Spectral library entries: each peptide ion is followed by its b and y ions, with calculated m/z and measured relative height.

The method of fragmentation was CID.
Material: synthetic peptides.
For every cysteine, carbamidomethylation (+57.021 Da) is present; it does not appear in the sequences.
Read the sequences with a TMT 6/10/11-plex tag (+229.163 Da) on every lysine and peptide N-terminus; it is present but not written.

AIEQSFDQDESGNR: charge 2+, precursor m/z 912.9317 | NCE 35
(301.207, 120)[b_1] (346.183, 10)[y_3] (414.291, 140)[b_2] (433.215, 210)[y_4] (543.334, 280)[b_3]
(562.258, 570)[y_5] (671.393, 200)[b_4] (677.285, 60)[y_6] (758.425, 120)[b_5] (805.344, 690)[y_7]
(905.493, 50)[b_6] (920.370, 50)[y_8] (1020.520, 1000)[b_7] (1067.439, 80)[y_9] (1148.578, 110)[b_8]
(1154.471, 200)[y_10] (1263.605, 630)[b_9] (1282.529, 120)[y_11] (1392.648, 230)[b_10] (1411.572, 190)[y_12]
(1479.680, 40)[b_11] (1524.656, 180)[y_13] (1536.702, 20)[b_12] (1650.745, 90)[b_13]

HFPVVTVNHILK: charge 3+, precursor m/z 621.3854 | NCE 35
(306.179, 20)[b_3++] (355.713, 80)[b_4++] (367.229, 60)[b_1] (370.255, 60)[y_4++] (376.276, 410)[y_1]
(405.247, 60)[b_5++] (427.276, 60)[y_5++] (455.771, 60)[b_6++] (476.811, 10)[y_6++] (489.360, 1000)[y_2]
(505.305, 30)[b_7++] (514.298, 110)[b_2] (527.335, 50)[y_7++] (562.327, 140)[b_8++] (576.869, 230)[y_8++]
(602.444, 410)[y_3] (611.350, 30)[b_3] (626.403, 20)[y_9++] (630.856, 520)[b_9++] (674.929, 60)[y_10++]
(687.398, 460)[b_10++] (710.419, 70)[b_4] (739.503, 130)[y_4] (743.940, 100)[b_11++] (748.464, 90)[y_11++]
(809.487, 130)[b_5] (853.546, 260)[y_5] (910.535, 40)[b_6] (952.614, 30)[y_6] (1009.603, 80)[b_7]
(1053.662, 20)[y_7] (1123.646, 140)[b_8]

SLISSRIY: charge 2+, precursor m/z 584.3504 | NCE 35
(182.081, 10)[y_1] (295.165, 20)[y_2] (317.202, 90)[b_1] (430.286, 140)[b_2] (437.271, 1000)[b_6++]
(451.266, 20)[y_3] (493.813, 200)[b_7++] (538.298, 40)[y_4] (543.370, 270)[b_3] (625.330, 110)[y_5]
(630.402, 130)[b_4] (717.434, 60)[b_5] (738.414, 130)[y_6] (851.499, 110)[y_7]

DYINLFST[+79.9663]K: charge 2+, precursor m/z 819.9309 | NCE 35
(345.197, 320)[b_1] (376.276, 1000)[y_1] (452.741, 40)[y_5++] (508.260, 190)[b_2] (557.290, 30)[y_2]
(566.304, 40)[y_7++] (621.345, 360)[b_3] (644.322, 110)[y_3] (647.836, 60)[y_8++] (735.387, 420)[b_4]
(791.390, 520)[y_4] (848.472, 430)[b_5] (904.474, 80)[y_5] (995.540, 450)[b_6] (1018.517, 100)[y_6]
(1082.572, 180)[b_7] (1131.601, 90)[y_7] (1263.586, 100)[b_8] (1294.665, 200)[y_8]

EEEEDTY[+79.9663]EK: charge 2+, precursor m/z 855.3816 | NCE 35
(359.213, 330)[b_1] (376.276, 850)[y_1] (425.201, 30)[y_4++] (482.715, 30)[y_5++] (488.255, 540)[b_2]
(505.318, 220)[y_2] (547.236, 10)[y_6++] (611.758, 30)[y_7++] (617.298, 800)[b_3] (676.279, 30)[y_8++]
(746.341, 680)[b_4] (748.348, 390)[y_3] (849.396, 460)[y_4] (861.368, 1000)[b_5] (962.415, 190)[b_6]
(964.423, 570)[y_5] (1093.465, 140)[y_6] (1205.445, 230)[b_7] (1222.508, 100)[y_7] (1334.487, 540)[b_8]
(1351.550, 130)[y_8]

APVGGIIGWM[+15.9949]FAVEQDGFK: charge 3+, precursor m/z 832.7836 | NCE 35
(301.207, 187)[b_1] (376.276, 938)[y_1] (497.328, 250)[b_3] (523.344, 375)[y_2] (554.350, 125)[b_4]
(580.366, 938)[y_3] (611.371, 125)[b_5] (635.337, 62)[y_9++] (695.393, 625)[y_4] (708.855, 187)[y_10++]
(724.456, 1000)[b_6] (801.895, 250)[y_11++] (823.451, 500)[y_5] (837.540, 687)[b_7] (894.561, 312)[b_8]
(943.490, 125)[y_14++] (952.494, 1000)[y_6] (972.000, 62)[y_15++] (1000.511, 62)[y_16++] (1050.045, 187)[y_17++]
(1051.562, 438)[y_7] (1080.640, 625)[b_9] (1122.599, 250)[y_8] (1227.676, 250)[b_10] (1269.668, 62)[y_9]
(1374.744, 125)[b_11] (1445.781, 187)[b_12] (1544.850, 250)[b_13]

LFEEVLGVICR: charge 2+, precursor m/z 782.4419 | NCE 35
(335.150, 50)[y_2] (343.254, 420)[b_1] (448.234, 130)[y_3] (473.263, 60)[y_8++] (490.323, 280)[b_2]
(537.784, 20)[y_9++] (547.302, 80)[y_4] (604.324, 470)[y_5] (611.318, 30)[y_10++] (619.365, 510)[b_3]
(717.408, 420)[y_6] (748.408, 730)[b_4] (816.476, 490)[y_7] (847.476, 570)[b_5] (945.519, 500)[y_8]
(960.560, 470)[b_6] (1017.582, 520)[b_7] (1074.561, 400)[y_9] (1116.650, 510)[b_8] (1221.630, 1000)[y_10]
(1229.734, 240)[b_9] (1389.765, 150)[b_10]

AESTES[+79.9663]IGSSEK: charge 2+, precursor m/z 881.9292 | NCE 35
(301.207, 20)[b_1] (376.276, 280)[y_1] (430.250, 130)[b_2] (505.318, 60)[y_2] (517.282, 40)[b_3]
(573.268, 10)[y_8++] (592.350, 70)[y_3] (618.330, 20)[b_4] (667.308, 20)[y_10++] (679.382, 90)[y_4]
(736.404, 360)[y_5] (747.372, 210)[b_5] (849.488, 1000)[y_6] (914.371, 30)[b_6] (1016.486, 80)[y_7]
(1084.476, 60)[b_8] (1171.508, 10)[b_9] (1246.577, 10)[y_9] (1258.540, 10)[b_10] (1333.609, 60)[y_10]
(1387.583, 90)[b_11]

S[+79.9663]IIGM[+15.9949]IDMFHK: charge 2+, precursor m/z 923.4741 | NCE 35
(376.276, 240)[y_1] (397.169, 50)[b_1] (510.253, 60)[b_2] (513.335, 140)[y_2] (612.309, 20)[y_8++]
(623.337, 90)[b_3] (660.403, 80)[y_3] (668.851, 10)[y_9++] (680.358, 40)[b_4] (725.393, 130)[y_10++]
(735.840, 1000)[b_10++] (791.444, 360)[y_4] (827.394, 70)[b_5] (906.471, 150)[y_5] (940.478, 30)[b_6]
(1019.555, 60)[y_6] (1055.505, 170)[b_7] (1166.590, 30)[y_7] (1186.545, 30)[b_8] (1223.611, 150)[y_8]
(1333.614, 40)[b_9] (1336.695, 50)[y_9] (1449.780, 70)[y_10] (1470.672, 40)[b_10]

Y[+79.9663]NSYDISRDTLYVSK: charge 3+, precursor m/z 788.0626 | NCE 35
(376.276, 240)[y_1] (463.308, 160)[y_2] (473.200, 40)[b_1] (562.376, 140)[y_3] (587.243, 30)[b_2]
(605.853, 40)[y_8++] (649.369, 60)[y_9++] (654.795, 90)[b_8++] (674.275, 20)[b_3] (705.911, 1000)[y_10++]
(712.308, 250)[b_9++] (725.440, 240)[y_4] (763.425, 120)[y_11++] (819.374, 80)[b_11++] (837.338, 40)[b_4]
(838.524, 90)[y_5] (844.956, 50)[y_12++] (888.472, 60)[y_13++] (900.906, 60)[b_12++] (939.571, 150)[y_6]
(945.494, 40)[y_14++] (950.440, 150)[b_13++] (952.365, 440)[b_5] (1054.598, 150)[y_7] (1065.449, 80)[b_6]

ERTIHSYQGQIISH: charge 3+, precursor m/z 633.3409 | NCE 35
(243.109, 120)[y_2] (356.193, 30)[y_3] (433.756, 40)[b_5++] (469.277, 20)[y_4] (477.272, 120)[b_6++]
(515.314, 50)[b_2] (558.804, 30)[b_7++] (597.336, 10)[y_5] (616.362, 30)[b_3] (622.833, 40)[b_8++]
(651.344, 60)[b_9++] (654.357, 20)[y_6] (715.373, 890)[b_10++] (729.446, 20)[b_4] (771.915, 1000)[b_11++]
(828.457, 910)[b_12++] (866.505, 30)[b_5] (871.973, 560)[b_13++] (945.479, 10)[y_8] (1032.511, 10)[y_9]